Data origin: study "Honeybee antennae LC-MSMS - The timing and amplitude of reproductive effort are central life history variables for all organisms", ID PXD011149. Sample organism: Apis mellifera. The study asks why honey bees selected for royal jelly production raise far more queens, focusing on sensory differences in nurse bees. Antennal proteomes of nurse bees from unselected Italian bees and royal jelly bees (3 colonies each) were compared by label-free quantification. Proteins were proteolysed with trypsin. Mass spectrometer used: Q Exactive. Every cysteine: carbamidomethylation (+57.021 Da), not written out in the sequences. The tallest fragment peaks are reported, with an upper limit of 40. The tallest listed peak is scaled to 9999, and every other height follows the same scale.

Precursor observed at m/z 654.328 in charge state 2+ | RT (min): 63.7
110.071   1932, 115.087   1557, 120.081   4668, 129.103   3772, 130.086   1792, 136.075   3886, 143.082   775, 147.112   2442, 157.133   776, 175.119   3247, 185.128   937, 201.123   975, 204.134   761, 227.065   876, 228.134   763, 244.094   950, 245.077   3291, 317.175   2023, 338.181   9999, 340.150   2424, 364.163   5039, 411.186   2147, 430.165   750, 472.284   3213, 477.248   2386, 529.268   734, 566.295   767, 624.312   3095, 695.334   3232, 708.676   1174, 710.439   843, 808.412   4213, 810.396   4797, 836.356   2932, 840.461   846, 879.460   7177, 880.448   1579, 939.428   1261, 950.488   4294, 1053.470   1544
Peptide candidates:
  EDLAALELDYR - 99%
Molecular formula: C57H90N14O21
Explained intensity: 50%
Bond coverage: 8 of 10
Protein match: Tubulin alpha chain (411519, A0A7M7GTA8)
Location: 429-439
Taxon: Apis mellifera
Measured neutral mass: 1306.641 Da
Peaks accounted for:
175.119 → y1
338.181 → y2
566.295 → y4
695.334 → y5
808.412 → y6
879.460 → y7
950.488 → y8
245.077 → b2
227.065 → b2-H2O
340.150 → b3-H2O
411.186 → b4-H2O
115.087 → int(AA-CO)
143.082 → int(AA)
157.133 → int(LA-CO)
185.128 → int(LA)
136.075 → imm(Y)